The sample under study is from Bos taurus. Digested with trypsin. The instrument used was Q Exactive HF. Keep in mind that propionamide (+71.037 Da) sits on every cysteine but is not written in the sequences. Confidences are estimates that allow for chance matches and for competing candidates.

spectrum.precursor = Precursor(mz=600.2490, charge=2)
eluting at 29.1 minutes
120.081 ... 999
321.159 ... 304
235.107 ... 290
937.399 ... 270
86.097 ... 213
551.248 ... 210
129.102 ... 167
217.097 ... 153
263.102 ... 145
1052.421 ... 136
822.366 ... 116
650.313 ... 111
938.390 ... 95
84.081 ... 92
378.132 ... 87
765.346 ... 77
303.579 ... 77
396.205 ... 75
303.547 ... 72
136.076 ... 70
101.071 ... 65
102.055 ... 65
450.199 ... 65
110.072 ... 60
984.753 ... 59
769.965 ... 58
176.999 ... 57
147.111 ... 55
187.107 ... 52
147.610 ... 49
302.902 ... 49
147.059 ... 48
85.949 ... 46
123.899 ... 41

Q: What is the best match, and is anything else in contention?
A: FDDGDVTECK, probability 99%

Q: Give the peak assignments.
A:
  84.081 immonium K-NH3
  102.055 immonium E
  120.081 immonium F
  129.102 y(1)-H2O
  147.111 y(1)
  235.107 a(2)
  263.102 b(2)
  321.159 y(2)
  378.132 b(3)
  450.199 y(3)
  551.248 y(4)
  650.313 y(5)
  765.346 y(6)
  822.366 y(7)
  937.399 y(8)
  1052.421 y(9)